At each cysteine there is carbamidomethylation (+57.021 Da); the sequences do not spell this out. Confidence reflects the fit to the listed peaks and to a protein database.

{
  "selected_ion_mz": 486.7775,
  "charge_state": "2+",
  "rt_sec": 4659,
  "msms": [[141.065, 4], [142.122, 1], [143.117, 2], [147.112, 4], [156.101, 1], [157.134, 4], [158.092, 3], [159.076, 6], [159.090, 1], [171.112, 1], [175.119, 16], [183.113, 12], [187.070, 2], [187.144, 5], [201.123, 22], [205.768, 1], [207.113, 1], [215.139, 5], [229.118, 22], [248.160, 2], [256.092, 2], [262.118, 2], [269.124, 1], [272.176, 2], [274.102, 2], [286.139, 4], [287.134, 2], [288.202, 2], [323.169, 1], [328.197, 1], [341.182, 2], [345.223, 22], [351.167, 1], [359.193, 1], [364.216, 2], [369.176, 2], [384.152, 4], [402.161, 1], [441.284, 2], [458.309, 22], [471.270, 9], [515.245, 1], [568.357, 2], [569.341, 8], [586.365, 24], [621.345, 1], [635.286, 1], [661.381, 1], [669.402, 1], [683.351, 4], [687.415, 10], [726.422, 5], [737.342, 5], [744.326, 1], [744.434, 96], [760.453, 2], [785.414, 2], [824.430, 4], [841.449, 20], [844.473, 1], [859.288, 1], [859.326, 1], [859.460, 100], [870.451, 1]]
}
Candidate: LDGTQLGLR, probability 0.99
PTMs: none
Calculated monoisotopic mass: 971.5400 Da
Order taken from the database: none
Fragment matches: 141.065 (int(GT-H2O)), 143.117 (int(LG-CO)), 158.092 (y1-NH3), 159.076 (int(GT)), 171.112 (int(LG)), 175.119 (y1), 201.123 (a2), 229.118 (b2), 256.092 (int(DGT-H2O)), 269.124 (int(GTQ-H2O)), 274.102 (int(DGT)), 286.139 (b3), 287.134 (int(GTQ)), 288.202 (y2), 328.197 (y3-NH3), 345.223 (y3), 369.176 (b4-H2O), 402.161 (int(DGTQ)), 441.284 (y4-NH3), 458.309 (y4), 515.245 (b5), 569.341 (y5-NH3), 586.365 (y5), 669.402 (y6-H2O), 687.415 (y6), 726.422 (y7-H2O), 744.434 (y7), 841.449 (y8-H2O), 859.460 (y8)

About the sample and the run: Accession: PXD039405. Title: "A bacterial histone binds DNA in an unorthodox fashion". Conditions of this sample: organism: Bdellovibrio bacteriovorus; material: cells; extract: whole cell extract; method: Q Exactive, HCD, 120 min gradient. Proteolysis was carried out with trypsin. Fragmentation was carried out by HCD.